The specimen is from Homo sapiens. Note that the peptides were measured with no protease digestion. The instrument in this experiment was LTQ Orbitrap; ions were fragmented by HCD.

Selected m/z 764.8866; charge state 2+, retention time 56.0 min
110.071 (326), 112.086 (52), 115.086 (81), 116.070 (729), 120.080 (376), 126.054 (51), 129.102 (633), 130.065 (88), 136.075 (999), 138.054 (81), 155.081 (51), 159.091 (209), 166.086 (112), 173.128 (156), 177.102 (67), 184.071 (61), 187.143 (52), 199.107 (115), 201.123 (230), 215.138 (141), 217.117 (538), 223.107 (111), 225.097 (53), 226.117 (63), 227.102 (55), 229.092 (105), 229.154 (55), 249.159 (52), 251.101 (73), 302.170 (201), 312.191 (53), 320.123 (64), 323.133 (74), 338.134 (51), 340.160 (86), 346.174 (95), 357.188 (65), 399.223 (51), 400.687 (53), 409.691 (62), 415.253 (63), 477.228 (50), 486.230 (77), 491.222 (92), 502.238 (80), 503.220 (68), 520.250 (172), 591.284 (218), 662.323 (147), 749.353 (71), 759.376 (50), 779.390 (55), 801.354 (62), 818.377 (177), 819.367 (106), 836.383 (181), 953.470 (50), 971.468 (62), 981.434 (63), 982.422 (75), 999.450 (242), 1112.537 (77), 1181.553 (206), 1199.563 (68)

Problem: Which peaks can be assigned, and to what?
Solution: y1 +P (116.070) | y2 +T (217.117) | b2 +NN (229.092) | b3 +K (357.188) | b4 +Y (520.250) | b5 +A (591.284) | b6 +A (662.323) | b7 +S (749.353) | b8 +S (836.383) | b9 +Y (999.450) | b10 +L (1112.537) | b11 +S (1199.563) | y2-18 (199.107) | y3-18 (312.191) | y4-18 (399.223) | b3-17 (340.160) | b4-18 (502.238) | b4-17 (503.220) | b8-18 (818.377) | b8-17 (819.367) | b8-18(2+) (409.691) | b9-18 (981.434) | b9-17 (982.422) | b9-18(2+) (491.222) | b11-18 (1181.553) | int. LS-28 (173.128) | int. LT-28 (187.143) | int. LS (201.123) | int. LT (215.138) | int. SY-28 (223.107) | int. SY (251.101) | int. SLT (302.170) | int. SSY-18 (320.123) | int. SSY (338.134) | int. LSLT (415.253) | immonium Y (136.075)

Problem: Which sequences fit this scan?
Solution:
1) NNKYAASSYLSLTP, confident, 99%

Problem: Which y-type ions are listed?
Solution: y1 and y2.

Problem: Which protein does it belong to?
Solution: Immunoglobulin lambda-1 light chain (P0DOX8), residues 173 to 186 (other genes whose proteins hold it: 7).

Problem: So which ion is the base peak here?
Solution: m/z 136.075 is immonium Y: the immonium ion of tyrosine.